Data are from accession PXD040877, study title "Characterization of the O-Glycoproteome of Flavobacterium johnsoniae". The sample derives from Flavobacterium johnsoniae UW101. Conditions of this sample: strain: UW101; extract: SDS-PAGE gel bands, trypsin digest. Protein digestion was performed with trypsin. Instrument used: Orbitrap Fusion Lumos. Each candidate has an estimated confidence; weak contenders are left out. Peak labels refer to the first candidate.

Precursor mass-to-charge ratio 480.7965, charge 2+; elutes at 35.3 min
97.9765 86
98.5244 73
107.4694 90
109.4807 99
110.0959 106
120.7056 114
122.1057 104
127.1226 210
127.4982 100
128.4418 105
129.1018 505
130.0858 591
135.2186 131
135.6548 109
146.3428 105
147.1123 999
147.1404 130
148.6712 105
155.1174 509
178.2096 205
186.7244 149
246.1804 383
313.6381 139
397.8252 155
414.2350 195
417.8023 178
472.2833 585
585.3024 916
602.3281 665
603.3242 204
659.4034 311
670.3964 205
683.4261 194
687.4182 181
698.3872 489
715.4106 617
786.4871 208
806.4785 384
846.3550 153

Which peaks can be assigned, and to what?
147.1123 -> y1, 246.1804 -> y2, 659.4034 -> y6, 806.4785 -> y7, 155.1174 -> b1, 602.3281 -> b5, 715.4106 -> b6, 129.1018 -> y1-H2O, 130.0858 -> y1-NH3, 585.3024 -> b5-NH3, 698.3872 -> b6-NH3, 127.1226 -> a1, 687.4182 -> a6, 472.2833 -> parent-NH3^2, 414.2350 -> internal SVNL

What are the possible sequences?
[Delta:H(2)C(2)]-KFSVNLVK, probability 0.90

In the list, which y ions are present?
y1, y2, y6 and y7.

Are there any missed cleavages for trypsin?
The sequence shows 1: after K1.

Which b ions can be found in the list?
b1, b5 and b6.

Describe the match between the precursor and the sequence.
Against the calculated m/z of 480.7975, the error is -2.0 ppm.